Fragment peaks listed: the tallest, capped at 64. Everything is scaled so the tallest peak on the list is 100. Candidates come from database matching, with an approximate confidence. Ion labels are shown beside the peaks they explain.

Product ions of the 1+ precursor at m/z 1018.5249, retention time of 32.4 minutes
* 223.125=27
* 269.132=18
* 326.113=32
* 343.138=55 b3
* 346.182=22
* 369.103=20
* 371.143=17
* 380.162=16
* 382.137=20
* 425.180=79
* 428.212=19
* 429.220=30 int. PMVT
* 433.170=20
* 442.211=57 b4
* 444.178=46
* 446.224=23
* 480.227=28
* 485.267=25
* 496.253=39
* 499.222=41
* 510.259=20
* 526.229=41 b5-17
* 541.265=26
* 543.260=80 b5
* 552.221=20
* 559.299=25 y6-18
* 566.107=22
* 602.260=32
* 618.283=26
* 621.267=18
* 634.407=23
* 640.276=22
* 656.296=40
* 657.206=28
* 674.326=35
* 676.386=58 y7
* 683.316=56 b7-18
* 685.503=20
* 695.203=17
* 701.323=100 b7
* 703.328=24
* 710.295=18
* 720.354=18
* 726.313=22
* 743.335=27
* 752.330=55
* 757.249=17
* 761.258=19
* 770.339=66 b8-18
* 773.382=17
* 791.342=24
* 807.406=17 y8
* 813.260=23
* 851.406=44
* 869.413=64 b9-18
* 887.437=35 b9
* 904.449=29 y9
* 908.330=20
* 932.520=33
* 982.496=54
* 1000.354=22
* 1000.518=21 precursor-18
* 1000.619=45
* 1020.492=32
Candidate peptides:
#1 NPMVTGTSVL - almost certain, 99%
Modified residues: none
Elemental formula: C43H75N11O15S
Intensity explained: 35%
Cleavages seen: 7 of 9
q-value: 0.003
Source protein: Proteasome subunit beta type-4 (PSMB4, P28070)
Neutral mass: 1017.518 Da

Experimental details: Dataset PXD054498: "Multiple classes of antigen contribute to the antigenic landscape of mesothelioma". organism=Homo sapiens. Experimental condition: material: pleural effusion cells; clinical group: epithelioid malignant pleural mesothelioma; extract: HLA class I peptides (W6/32 immunoprecipitation). The samples were not digested with a protease. Run on Bruker Daltonics timsTOF series.